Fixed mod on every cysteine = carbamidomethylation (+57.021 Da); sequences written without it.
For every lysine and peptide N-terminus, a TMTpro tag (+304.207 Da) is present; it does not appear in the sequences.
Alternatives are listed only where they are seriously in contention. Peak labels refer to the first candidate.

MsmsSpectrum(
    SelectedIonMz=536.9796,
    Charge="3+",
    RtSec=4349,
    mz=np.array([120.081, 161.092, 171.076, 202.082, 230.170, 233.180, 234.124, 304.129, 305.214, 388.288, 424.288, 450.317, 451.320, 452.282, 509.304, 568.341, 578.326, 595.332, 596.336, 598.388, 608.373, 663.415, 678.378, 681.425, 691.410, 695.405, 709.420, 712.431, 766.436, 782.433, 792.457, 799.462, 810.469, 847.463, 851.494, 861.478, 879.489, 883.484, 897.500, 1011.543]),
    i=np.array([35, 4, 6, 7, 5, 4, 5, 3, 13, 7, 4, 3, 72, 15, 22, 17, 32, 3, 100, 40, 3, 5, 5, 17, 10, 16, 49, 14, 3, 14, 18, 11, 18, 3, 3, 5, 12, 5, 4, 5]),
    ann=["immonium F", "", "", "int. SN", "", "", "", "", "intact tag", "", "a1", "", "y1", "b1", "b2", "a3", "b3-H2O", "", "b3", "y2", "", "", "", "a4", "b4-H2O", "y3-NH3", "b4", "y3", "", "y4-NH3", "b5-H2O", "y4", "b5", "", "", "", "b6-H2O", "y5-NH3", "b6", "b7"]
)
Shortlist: {"FGSLTSNFK": "very strong"}
Share of listed intensity explained: 89%
Cleavages seen: 8 of 8
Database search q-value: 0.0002
Precursor neutral mass: 1607.917 Da
Order not fixed by the main ion series: none

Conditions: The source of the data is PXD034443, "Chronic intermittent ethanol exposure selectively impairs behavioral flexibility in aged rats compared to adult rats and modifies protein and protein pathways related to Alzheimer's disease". The sample was taken from Rattus norvegicus. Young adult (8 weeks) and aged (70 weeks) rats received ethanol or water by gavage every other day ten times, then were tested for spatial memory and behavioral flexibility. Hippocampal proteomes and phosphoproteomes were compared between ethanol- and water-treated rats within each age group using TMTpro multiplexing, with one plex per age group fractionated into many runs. Recorded for this sample: material: hippocampus; time: aged (70 weeks old at start); tmt mix: ethanol gavage and water gavage rats; fraction: 21. Digestion protease: trypsin. The experiment used Q Exactive HF as its mass spectrometer.